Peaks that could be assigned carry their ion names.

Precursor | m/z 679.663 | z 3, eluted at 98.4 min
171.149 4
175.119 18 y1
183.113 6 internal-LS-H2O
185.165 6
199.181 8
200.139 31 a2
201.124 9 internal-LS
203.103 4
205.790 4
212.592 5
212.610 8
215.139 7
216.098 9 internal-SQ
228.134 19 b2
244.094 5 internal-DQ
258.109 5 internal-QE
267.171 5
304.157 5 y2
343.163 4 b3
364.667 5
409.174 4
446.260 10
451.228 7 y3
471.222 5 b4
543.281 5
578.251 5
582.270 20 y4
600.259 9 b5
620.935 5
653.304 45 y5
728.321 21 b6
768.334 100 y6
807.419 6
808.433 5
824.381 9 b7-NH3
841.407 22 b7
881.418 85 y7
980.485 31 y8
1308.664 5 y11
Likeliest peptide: NLDQEQLSQVLDAMFER as its M+1 isotope [probable, 90%]
Theoretical neutral mass: 2034.9681 Da; Explained intensity: 83%; Bonds covered: 14 of 16; Source protein: cAMP-dependent protein kinase type II-alpha regulatory subunit (PRKAR2A, P13861); Protein positions: 142-158; Species: Homo sapiens; Neutral mass: 2035.967 Da (M+1 peak); Order taken from the database: N1-L2, S8-Q9

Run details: Taxon: Homo sapiens. Experimental condition: material: lung tissue; clinical group: adjacent non-malignant lung tissue; method: nanoLC-MS/MS, Q Exactive Plus, data-dependent, label-free. Protease used: trypsin. Fragmentation was done with HCD.